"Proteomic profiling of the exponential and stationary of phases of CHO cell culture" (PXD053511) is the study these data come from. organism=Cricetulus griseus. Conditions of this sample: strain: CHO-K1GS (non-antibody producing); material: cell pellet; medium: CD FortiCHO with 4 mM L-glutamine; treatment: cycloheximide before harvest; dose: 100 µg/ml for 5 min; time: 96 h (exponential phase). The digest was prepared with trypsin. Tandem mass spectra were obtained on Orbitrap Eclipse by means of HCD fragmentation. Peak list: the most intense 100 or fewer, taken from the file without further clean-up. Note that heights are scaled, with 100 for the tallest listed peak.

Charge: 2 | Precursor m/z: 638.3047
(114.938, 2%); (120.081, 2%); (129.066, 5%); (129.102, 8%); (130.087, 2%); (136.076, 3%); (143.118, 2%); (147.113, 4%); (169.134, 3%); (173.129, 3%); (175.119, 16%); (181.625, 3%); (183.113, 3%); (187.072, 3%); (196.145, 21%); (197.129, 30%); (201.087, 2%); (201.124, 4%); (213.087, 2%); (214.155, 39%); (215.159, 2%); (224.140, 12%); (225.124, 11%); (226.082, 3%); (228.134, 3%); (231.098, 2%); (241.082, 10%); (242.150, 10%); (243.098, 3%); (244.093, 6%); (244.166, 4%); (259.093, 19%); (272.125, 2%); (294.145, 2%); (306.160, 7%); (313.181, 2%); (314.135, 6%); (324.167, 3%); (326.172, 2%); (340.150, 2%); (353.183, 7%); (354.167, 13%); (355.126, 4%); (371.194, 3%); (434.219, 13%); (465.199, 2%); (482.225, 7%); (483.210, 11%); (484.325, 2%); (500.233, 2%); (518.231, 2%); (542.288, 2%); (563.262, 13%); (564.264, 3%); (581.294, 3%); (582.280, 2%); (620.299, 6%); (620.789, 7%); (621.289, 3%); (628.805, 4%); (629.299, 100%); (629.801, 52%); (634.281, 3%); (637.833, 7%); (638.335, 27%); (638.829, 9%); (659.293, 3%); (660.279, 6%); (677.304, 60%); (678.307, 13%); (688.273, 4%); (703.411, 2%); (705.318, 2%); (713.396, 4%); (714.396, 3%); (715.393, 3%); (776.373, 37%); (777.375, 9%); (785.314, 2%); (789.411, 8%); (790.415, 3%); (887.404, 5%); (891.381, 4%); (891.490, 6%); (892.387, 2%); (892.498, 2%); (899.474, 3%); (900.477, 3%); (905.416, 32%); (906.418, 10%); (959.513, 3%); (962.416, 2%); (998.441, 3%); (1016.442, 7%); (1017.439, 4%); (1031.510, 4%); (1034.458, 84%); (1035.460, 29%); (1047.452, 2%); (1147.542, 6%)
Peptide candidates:
1. QIEEVNEQMR | almost certain, 99%
Monoisotopic mass: 1274.5925 Da | Mass error: +1.8 ppm | Intensity explained: 71% | Bond coverage: 9 of 9 | Organism: Cricetulus griseus | Order taken from the database: none
Fragment ions: 175.119 = y1; 214.155 = a2; 215.159 = a2 iso1; 224.140 = b2-H2O; 225.124 = b2-NH3; 226.082 = internal-NE-H2O; 231.098 = internal-EE-CO; 241.082 = internal-EE-H2O; 242.150 = b2; 244.093 = internal-NE; 259.093 = internal-EE; 306.160 = y2; 353.183 = b3-H2O; 354.167 = b3-NH3; 371.194 = b3; 434.219 = y3; 482.225 = b4-H2O; 483.210 = b4-NH3; 500.233 = b4; 563.262 = y4; 564.264 = y4 iso1; 581.294 = b5-H2O; 582.280 = b5-NH3; 629.299 = p-H2O²⁺; 629.801 = p-H2O²⁺ iso1; 659.293 = y5-H2O; 660.279 = y5-NH3; 677.304 = y5; 678.307 = y5 iso1; 776.373 = y6; 777.375 = y6 iso1; 887.404 = y7-H2O; 905.416 = y7; 906.418 = y7 iso1; 1016.442 = y8-H2O; 1017.439 = y8-H2O iso1; 1034.458 = y8; 1035.460 = y8 iso1; 1147.542 = y9